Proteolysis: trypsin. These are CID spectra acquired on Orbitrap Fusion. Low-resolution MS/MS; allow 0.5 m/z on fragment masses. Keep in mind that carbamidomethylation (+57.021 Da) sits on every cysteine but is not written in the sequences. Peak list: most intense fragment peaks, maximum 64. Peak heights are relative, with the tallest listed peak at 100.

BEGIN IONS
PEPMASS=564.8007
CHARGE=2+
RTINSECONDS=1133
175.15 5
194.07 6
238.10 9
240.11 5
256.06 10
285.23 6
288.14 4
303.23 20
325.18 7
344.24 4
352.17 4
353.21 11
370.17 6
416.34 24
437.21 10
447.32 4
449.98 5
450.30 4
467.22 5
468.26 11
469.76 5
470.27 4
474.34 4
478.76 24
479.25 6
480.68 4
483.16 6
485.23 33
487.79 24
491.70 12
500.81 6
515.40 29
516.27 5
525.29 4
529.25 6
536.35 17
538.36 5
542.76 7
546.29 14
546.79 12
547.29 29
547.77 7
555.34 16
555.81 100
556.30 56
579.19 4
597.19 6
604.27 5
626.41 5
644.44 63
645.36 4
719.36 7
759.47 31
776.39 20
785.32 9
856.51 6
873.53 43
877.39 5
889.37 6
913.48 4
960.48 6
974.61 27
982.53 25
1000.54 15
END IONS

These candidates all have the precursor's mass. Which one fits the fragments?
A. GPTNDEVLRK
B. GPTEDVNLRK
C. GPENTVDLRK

A, peptide GPTNDEVLRK. b and y ions matched in the spectrum: 15 for A, 10 for B and 7 for C.

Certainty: 0.99
Peak labels:
ion	m/z
b3-H2O	238.10
b3	256.06
y2-H2O	285.23
y2	303.23
b4-H2O	352.17
b4-NH3	353.21
b4	370.17
y3	416.34
y7++	437.21
b5-H2O	467.22
b5-NH3	468.26
y8-H2O++	478.76
b5	485.23
y8++	487.79
y4	515.40
y4 isotope	516.27
y9++	536.35
precursor-H2O++	555.81
b6-NH3	597.19
y5-H2O	626.41
y5	644.44
y5 isotope	645.36
y6	759.47
y7-NH3	856.51
y7	873.53
y8	974.61
b9	982.53